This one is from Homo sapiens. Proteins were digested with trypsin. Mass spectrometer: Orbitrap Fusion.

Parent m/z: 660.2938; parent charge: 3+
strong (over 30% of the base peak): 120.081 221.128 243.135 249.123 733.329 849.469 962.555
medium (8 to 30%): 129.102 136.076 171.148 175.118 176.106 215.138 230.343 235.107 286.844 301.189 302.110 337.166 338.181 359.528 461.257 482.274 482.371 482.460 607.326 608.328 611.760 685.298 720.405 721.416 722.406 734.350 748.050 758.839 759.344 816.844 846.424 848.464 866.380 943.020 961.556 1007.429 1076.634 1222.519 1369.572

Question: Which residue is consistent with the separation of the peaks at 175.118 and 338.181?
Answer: The spacing comes out at 163.063. That corresponds to tyrosine (Y), residue mass 163.063.

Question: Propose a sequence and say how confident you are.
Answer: TFVDFFSQC(+58.01)LHEEYR 99%

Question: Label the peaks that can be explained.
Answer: 120.081 imm(F), 136.076 imm(Y), 175.118 y1, 221.128 a2, 235.107 int(FS), 249.123 b2, 338.181 y2, 611.760 y9++, 685.298 y10++, 733.329 y5, 758.839 y11++, 759.344 y11++ M+1, 846.424 y6, 1007.429 y7, 1222.519 y9, 1369.572 y10
Likely interfering peptide: ELLIQIFSTPR (2+), giving 243.135 b2, 607.326 y5, 720.405 y6, 848.464 y7, 961.556 y8